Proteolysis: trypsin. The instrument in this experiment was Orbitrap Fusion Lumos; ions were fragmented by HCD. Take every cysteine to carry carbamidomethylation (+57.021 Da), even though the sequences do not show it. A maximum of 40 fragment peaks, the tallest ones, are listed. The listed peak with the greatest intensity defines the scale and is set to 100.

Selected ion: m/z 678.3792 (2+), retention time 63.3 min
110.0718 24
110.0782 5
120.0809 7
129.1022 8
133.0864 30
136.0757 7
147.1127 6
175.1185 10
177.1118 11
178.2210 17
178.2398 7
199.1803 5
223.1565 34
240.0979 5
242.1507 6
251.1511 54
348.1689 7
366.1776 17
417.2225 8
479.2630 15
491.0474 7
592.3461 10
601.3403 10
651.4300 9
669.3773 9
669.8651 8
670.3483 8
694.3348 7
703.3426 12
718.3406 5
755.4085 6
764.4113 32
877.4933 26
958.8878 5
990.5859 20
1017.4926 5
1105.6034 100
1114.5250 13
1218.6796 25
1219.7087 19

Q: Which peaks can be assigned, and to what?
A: y9 1105.6034, b2 251.1511, a2 223.1565, y6 764.4113, y7 877.4933, y10 1218.6796, Imm-H 110.0718, y8 990.5859, b3 366.1776, b4 479.2630, y1 175.1185, b5 592.3461, y5 601.3403, precursor-H2O^2 669.3773, y3 417.2225, precursor-NH3^2 669.8651, b3-H2O 348.1689, Imm-Y 136.0757, b6 755.4085

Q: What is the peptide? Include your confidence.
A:
- HLDIIYAINQR (prob. 0.99)